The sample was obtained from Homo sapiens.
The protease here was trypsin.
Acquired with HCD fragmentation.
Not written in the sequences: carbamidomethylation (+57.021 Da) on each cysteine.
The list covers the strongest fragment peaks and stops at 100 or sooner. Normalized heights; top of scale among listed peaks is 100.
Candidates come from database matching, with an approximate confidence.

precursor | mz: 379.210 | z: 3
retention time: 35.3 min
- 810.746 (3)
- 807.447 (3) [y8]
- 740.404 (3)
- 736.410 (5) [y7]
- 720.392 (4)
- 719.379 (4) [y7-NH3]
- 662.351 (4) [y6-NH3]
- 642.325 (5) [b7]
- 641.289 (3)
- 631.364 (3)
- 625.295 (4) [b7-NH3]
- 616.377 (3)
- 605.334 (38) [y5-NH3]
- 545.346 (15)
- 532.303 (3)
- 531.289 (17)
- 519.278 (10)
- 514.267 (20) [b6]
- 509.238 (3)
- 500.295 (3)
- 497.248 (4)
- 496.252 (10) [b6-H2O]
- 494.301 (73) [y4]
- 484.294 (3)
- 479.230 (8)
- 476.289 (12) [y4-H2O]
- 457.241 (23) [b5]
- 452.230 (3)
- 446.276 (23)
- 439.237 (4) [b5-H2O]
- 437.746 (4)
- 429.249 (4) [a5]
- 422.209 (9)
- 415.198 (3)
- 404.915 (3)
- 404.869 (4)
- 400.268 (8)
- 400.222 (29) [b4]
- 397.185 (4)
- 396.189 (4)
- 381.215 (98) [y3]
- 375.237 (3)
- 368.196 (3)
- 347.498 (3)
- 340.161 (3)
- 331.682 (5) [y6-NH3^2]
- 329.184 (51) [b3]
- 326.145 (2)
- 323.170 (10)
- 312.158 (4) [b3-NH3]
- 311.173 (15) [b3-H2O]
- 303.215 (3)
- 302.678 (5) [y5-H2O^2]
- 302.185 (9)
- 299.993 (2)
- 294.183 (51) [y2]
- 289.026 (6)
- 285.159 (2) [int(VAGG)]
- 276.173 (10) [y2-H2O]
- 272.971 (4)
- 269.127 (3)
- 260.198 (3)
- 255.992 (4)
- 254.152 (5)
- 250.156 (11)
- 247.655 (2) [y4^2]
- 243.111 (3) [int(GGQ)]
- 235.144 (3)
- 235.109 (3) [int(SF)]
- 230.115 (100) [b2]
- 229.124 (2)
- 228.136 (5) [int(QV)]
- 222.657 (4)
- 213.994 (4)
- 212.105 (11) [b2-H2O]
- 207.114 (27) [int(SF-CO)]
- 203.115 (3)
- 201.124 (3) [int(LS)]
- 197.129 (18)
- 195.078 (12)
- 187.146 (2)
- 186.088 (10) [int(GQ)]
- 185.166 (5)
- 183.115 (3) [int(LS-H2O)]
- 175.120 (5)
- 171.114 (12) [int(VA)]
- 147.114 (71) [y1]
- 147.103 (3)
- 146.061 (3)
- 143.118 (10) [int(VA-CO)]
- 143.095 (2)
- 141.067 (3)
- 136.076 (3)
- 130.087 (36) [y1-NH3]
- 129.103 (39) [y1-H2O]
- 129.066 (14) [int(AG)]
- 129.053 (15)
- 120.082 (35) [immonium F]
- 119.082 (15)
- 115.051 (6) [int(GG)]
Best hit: TQVAGGQLSFK, 99%
Molecular formula: C50H82N14O16; Calculated mass: 1134.6033 Da; Explained intensity: 73%; Cleavages seen: 9 of 10; Protein match: Ran GTPase-activating protein 1 (RANGAP1, P46060); Residues: 16-26; Taxon: Homo sapiens